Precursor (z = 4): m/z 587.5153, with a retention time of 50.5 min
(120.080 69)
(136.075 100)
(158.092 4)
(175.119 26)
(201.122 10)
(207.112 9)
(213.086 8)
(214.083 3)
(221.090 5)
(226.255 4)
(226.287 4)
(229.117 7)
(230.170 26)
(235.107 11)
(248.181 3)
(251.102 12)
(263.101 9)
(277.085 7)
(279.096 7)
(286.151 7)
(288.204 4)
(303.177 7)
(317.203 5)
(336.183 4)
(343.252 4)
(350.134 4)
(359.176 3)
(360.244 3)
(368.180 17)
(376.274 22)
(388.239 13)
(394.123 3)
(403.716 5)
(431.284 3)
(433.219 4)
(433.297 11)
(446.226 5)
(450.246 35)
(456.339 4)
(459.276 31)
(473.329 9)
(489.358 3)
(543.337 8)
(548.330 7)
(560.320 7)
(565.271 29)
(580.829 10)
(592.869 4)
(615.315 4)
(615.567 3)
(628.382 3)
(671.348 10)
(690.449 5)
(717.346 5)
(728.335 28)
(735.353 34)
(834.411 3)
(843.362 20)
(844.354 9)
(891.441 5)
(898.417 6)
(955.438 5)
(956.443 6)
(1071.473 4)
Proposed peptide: [TMT6plex]-SAAEM[Oxidation]YGSSFDLDYDFQR
Probability: 99%
Other candidates: n/a
Modified residues: a TMT 6/10/11-plex tag on the N-terminus and oxidation on M5; Formula: C100[13C]4H148N23[15N]O36S; Calculated mass: 2346.0313 Da; Precursor mass error: +0.3 ppm; Cleavages seen: 14 of 17; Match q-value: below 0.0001; Protein: Isoform C1 of Heterogeneous nuclear ribonucleoproteins C1/C2 (HNRNPC, P07910-2); Location: 100-117; Measured neutral mass: 2346.032 Da; Order not fixed by the main ion series: E4-M5, S8-F10
Matched peaks: y1 (175.12) | y2 (303.18) | y3 (450.25) | y4 (565.27) | y5 (728.34) | y6 (843.36) | y7 (956.44) | y8 (1071.47) | b1 (317.20) | b2 (388.24) | b3 (459.28) | b5 (735.35) | b6 (898.42) | b7 (955.44) | y1-NH3 (158.09) | y2-NH3 (286.15) | y3-NH3 (433.22) | b5-H2O (717.35) | b7-CH4SO (891.44) | a2 (360.24) | a3 (431.28) | internal-DL-CO (201.12) | internal-SF-CO (207.11) | internal-YG (221.09) | internal-DL (229.12) | internal-SF (235.11) | internal-DY-CO (251.10) | internal-FD (263.10) | internal-EM[Oxidation] (277.09) | internal-DY (279.10) | internal-SFD (350.13) | internal-DYD (394.12) | imm(F) (120.08) | imm(Y) (136.08) | whole tag (230.17)

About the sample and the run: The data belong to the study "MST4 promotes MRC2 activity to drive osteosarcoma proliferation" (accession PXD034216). Sample species: Homo sapiens. The sample: strain: SaOS-2; material: osteosarcoma cells; tmt mix: MST4 overexpression and empty vector control, three replicates each. The sample was digested using trypsin. Instrument used: Orbitrap Fusion. Fragmentation used: HCD.